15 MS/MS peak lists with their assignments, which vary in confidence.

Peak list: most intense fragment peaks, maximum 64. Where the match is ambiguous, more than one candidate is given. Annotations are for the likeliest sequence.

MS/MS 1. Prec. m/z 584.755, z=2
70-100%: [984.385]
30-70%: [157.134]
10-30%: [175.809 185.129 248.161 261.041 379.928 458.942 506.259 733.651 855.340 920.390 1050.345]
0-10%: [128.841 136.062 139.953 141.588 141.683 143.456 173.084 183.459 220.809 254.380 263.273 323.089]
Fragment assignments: 248.16 y2, 855.34 y7, 984.39 y8, 185.13 b2, 920.39 y8-CH4SO, 157.13 a2
Assignment: AIEEM[Oxidation]SEDTK
Assignment confidence: strong
Molecular formula: C46H77N11O22S

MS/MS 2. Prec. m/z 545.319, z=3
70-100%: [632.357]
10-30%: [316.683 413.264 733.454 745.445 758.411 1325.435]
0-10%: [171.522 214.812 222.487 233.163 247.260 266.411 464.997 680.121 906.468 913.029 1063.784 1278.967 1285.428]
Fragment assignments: 632.36 y6, 316.68 y6^2, 745.45 y7, 758.41 b7-H2O
Assignment: VLELFSSLLPSITSK
Assignment confidence: weak

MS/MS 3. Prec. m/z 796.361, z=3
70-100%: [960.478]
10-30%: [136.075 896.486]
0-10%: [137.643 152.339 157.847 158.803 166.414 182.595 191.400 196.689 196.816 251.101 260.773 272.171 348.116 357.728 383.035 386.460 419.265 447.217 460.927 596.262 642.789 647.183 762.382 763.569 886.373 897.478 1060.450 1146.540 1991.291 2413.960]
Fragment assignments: 272.17 y2, 762.38 y6, 960.48 y8, 1146.54 y10, 896.49 y8-CH4SO, 596.26 b6-H2O, 1060.45 b10-H2O, 251.10 int. YS, 136.08 immonium Y
Assignment: QVSSPDVDYSYGEPTEM[Oxidation]LTPR
Assignment confidence: weak

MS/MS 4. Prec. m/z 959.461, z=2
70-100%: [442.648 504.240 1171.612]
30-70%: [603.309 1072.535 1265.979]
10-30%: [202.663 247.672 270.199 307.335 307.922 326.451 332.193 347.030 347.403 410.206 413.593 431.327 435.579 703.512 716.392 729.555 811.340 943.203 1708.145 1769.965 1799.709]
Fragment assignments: 332.19 y3, 504.24 y5, 603.31 y6, 716.39 y7, 1072.54 y11, 1171.61 y12
Assignment: SNDTSEIVNNGAIVGDGQK
Assignment confidence: strong
Molecular formula: C77H128N24O33

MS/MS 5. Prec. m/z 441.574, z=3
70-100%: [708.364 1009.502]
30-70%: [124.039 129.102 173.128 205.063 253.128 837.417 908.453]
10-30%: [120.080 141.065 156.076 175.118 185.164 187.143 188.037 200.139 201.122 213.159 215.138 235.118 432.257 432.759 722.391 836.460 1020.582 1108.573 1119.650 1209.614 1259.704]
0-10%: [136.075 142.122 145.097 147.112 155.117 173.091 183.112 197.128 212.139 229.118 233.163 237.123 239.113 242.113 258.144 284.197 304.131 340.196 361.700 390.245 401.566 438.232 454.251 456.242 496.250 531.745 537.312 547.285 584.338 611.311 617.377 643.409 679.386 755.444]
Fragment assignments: 175.12 y1, 390.25 y3, 537.31 y4, 722.39 y6, 361.70 y6^2, 837.42 y7, 908.45 y8, 1009.50 y9, 1108.57 y10, 1209.61 y11, 215.14 b2, 496.25 y9-H2O^2, 197.13 b2-H2O, 187.14 a2, 120.08 immonium F
Assignment: ITVTADGQFSKR
Assignment confidence: very strong
Molecular formula: C57H95N17O19

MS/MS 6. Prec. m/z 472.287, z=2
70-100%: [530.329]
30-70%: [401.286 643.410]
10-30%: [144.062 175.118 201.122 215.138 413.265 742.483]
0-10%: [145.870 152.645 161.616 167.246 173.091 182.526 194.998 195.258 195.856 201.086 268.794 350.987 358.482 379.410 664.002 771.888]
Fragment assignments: -
Assignment: no confident match

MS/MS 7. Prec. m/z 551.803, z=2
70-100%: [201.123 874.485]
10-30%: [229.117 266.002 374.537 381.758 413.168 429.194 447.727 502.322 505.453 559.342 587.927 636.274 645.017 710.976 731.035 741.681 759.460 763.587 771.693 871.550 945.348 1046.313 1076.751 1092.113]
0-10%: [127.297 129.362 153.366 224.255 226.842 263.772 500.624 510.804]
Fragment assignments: -
Assignment: no peptide assigned

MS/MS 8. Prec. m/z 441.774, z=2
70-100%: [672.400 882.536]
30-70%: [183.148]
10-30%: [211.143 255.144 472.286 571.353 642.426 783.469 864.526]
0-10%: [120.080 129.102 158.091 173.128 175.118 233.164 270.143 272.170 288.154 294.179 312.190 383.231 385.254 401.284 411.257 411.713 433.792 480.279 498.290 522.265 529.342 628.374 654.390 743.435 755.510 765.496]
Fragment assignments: -
Assignment: no reliable match

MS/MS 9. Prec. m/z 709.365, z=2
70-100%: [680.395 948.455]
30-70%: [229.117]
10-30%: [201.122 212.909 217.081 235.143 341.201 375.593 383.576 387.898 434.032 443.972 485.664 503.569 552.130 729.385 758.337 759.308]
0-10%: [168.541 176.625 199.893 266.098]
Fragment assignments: 948.46 y7, 229.12 b2, 201.12 a2
Assignment: EVVAANKEDRMR
Assignment confidence: weak

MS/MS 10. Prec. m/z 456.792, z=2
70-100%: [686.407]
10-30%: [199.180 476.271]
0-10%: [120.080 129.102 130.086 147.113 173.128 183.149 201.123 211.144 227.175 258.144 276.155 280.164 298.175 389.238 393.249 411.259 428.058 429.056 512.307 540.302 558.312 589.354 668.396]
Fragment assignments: 147.11 y1, 276.16 y2, 389.24 y3, 476.27 y4, 589.35 y5, 686.41 y6, 227.18 b2, 129.10 y1-H2O, 130.09 y1-NH3, 258.14 y2-H2O, 668.40 y6-H2O, 199.18 a2, 173.13 int. IS-CO, 183.15 int. LP-CO, 201.12 int. IS, 211.14 int. LP, 280.16 int. PIS-H2O, 298.18 int. PIS, 411.26 int. LPIS, 540.30 int. PISLE
Assignment: LLPISLEK
Assignment confidence: very strong
Molecular formula: C43H77N9O12

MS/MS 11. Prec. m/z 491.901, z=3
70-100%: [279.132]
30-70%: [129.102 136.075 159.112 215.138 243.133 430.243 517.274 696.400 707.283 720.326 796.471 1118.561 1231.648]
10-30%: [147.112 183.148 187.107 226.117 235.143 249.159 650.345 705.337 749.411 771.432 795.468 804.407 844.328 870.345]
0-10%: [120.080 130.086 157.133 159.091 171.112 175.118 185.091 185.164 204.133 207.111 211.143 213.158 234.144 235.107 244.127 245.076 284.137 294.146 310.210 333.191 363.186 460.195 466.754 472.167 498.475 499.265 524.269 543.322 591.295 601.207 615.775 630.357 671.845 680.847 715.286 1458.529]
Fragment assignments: 147.11 y1, 333.19 y2, 430.24 y3, 517.27 y4, 630.36 y5, 244.13 b2, 715.29 b7, 844.33 b8, 129.10 y1-H2O, 130.09 y1-NH3, 207.11 y3-NH3^2, 499.27 y4-H2O, 226.12 b2-H2O, 159.09 immonium W
Assignment: DKPDGSDEISPWK
Assignment confidence: very strong
Molecular formula: C64H96N16O24

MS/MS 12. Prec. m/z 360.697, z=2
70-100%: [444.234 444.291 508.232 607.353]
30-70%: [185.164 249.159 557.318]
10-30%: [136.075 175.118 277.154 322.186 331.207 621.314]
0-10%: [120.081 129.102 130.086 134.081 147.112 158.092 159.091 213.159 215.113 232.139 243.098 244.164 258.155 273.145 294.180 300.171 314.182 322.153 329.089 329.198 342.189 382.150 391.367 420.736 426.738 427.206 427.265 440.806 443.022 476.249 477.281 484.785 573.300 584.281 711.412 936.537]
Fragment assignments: -
Assignment: none found

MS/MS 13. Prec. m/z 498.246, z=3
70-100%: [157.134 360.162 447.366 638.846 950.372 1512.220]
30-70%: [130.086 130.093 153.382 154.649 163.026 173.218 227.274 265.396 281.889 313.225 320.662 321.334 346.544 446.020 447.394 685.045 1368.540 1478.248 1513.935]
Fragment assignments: -
Assignment: no confident match

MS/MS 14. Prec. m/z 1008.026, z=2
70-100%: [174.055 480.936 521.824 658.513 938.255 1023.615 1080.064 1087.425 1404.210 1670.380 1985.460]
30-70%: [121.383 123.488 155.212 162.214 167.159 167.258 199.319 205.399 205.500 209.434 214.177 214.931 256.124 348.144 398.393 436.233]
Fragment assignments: -
Assignment: unidentified

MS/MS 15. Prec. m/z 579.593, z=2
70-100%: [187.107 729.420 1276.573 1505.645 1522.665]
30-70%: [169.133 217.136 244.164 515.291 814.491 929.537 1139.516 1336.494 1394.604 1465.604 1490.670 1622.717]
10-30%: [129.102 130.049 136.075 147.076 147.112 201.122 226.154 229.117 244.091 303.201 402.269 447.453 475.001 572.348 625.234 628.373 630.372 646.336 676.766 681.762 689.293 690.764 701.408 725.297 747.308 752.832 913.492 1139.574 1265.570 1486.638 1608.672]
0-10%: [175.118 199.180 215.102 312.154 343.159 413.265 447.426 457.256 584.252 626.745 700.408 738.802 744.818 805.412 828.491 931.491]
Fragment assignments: -
Assignment: none found

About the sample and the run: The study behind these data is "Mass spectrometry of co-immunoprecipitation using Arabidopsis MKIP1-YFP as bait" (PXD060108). The sample was sourced from Arabidopsis thaliana. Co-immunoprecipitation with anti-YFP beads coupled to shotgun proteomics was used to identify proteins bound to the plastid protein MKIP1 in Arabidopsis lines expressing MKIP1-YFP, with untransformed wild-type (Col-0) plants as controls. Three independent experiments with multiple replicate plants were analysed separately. Soluble leaf proteins immunoprecipitated with anti-YFP µMACS beads; TCA precipitation, microwave trypsin digestion, optional Phoenix cleanup; nanoAcquity C18 90-min gradient, Q Exactive DDA top12 HCD; MaxQuant. Enzyme: trypsin. The peptides were measured on Q Exactive. Multiply charged fragments may be listed at their singly charged m/z, since the data were charge-deconvoluted.